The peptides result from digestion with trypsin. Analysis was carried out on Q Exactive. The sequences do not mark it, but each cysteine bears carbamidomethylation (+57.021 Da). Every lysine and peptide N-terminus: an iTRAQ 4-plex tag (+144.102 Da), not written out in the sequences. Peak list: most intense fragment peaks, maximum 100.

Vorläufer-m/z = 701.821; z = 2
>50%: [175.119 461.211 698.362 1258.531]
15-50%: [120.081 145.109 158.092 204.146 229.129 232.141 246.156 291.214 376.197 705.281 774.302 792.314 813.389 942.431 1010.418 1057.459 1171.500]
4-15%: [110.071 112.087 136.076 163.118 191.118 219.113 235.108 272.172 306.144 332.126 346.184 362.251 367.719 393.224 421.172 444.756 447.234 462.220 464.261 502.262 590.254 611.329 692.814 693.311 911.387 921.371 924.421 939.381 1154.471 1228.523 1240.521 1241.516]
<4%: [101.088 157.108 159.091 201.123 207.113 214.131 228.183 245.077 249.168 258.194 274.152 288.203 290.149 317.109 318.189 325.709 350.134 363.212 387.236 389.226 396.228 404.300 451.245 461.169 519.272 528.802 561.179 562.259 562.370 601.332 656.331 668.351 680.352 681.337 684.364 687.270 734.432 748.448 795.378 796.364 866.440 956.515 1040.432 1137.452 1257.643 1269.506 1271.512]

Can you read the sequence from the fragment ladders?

The 2+ precursor ion, m/z 701.821, has neutral mass 1401.627 Da.

y series from the C-terminal end, starting value H2O + H+ (19.018):
y1 175.119: +156.101 = R
y2 246.156: +71.037 = A
y3 393.224: +147.068 = F
y4 464.261: +71.037 = A
y5 611.329: +147.068 = F
y6 698.362: +87.033 = S
y7 813.389: +115.027 = D
y8 942.431: +129.042 = E
y9 1057.459: +115.028 = D
y10 1171.500: +114.041 = N
Delta mass, final y ion to intact peptide (MH+): 231.13 = S with the terminal +144.10

We read the b series from the N-terminus, starting from a proton (1.007):
b1 232.141: +231.134 = S with the terminal +144.10
b2 346.184: +114.043 = N
b3 461.211: +115.027 = D
b4 590.254: +129.043 = E
b5 705.281: +115.027 = D
b6 792.314: +87.033 = S
b7 939.381: +147.067 = F
b8 1010.418: +71.037 = A
b10 1228.523: +218.105 = a gap that could be A + F
MH+ less water exceeds the last b ion by 156.10, corresponding to R

The peptide comes out as SNDEDSFAFAR, calculated mass 1401.628 Da.

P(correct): 0.99
Annotation:
  112.087 R-NH3 immonium
  120.081 F immonium
  145.109 cleaved tag
  157.108 y1-H2O
  158.092 y1-NH3
  175.119 y1
  191.118 int. FA-CO
  204.146 a1
  207.113 int. SF-CO
  219.113 int. FA
  229.129 y2-NH3
  232.141 b1
  235.108 int. SF
  245.077 int. DE
  246.156 y2
  290.149 int. AFA
  306.144 int. SFA
  318.189 a2
  332.126 int. DSF-H2O
  346.184 b2
  350.134 int. DSF
  376.197 y3-NH3
  393.224 y3
  421.172 int. DSFA
  447.234 y4-NH3
  461.211 b3
  464.261 y4
  562.259 a4
  590.254 b4
  611.329 y5
  680.352 y6-H2O
  681.337 y6-NH3
  687.270 b5-H2O
  692.814 precursor-H2O²⁺
  693.311 precursor-NH3²⁺
  698.362 y6
  705.281 b5
  774.302 b6-H2O
  792.314 b6
  795.378 y7-H2O
  796.364 y7-NH3
  813.389 y7
  911.387 a7
  921.371 b7-H2O
  924.421 y8-H2O
  939.381 b7
  942.431 y8
  1010.418 b8
  1040.432 y9-NH3
  1057.459 y9
  1154.471 y10-NH3
  1171.500 y10
  1228.523 b10